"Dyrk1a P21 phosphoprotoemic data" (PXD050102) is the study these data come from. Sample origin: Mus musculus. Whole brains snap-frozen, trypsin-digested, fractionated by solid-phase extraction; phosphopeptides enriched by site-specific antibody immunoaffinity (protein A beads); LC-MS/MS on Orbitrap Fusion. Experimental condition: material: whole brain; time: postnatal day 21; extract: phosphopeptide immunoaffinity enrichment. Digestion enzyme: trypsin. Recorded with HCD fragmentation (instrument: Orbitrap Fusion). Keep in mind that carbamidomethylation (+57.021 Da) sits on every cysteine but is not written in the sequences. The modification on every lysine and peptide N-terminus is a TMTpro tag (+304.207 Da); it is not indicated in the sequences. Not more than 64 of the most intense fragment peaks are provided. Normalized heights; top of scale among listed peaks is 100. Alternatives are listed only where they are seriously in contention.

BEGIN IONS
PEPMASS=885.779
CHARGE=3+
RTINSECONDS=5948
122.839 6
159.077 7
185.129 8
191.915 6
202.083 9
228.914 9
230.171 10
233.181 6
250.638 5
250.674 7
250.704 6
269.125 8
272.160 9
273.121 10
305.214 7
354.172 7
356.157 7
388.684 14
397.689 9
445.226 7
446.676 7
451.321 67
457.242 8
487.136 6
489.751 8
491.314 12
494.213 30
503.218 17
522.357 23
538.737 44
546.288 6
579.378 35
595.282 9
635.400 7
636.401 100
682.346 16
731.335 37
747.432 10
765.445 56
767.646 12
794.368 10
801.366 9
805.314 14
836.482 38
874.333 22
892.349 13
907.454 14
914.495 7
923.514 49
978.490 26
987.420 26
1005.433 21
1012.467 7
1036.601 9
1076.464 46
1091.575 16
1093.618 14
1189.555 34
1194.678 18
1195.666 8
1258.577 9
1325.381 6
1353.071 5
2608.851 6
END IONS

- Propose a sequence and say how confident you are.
  GS[+79.9663]M[+15.9949]ESLALSNATGLSAEGGAK
Confidence: 99%

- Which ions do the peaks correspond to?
  - 159.077: internal TG
- 185.129: internal LA
- 202.083: internal SN
- 272.160: internal SLA
- 273.121: internal SNA
- 305.214: cleaved tag
- 451.321: y1
- 522.357: y2
- 579.378: y3
- 636.401: y4
- 747.432: y5-H2O
- 765.445: y5
- 794.368: b5-H3PO4
- 805.314: b4
- 836.482: y6
- 874.333: b5-H2O
- 892.349: b5
- 907.454: b6-H3PO4
- 923.514: y7
- 978.490: b7-H3PO4
- 987.420: b6-H2O
- 1005.433: b6
- 1012.467: b7-CH4SO
- 1036.601: y8
- 1076.464: b7
- 1091.575: b8-H3PO4
- 1093.618: y9
- 1189.555: b8
- 1194.678: y10
- 1258.577: b9-H2O

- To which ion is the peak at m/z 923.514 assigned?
  m/z: 923.514 | Ion: y7 | Description: the last 7 residues (SAEGGAK), charge 1+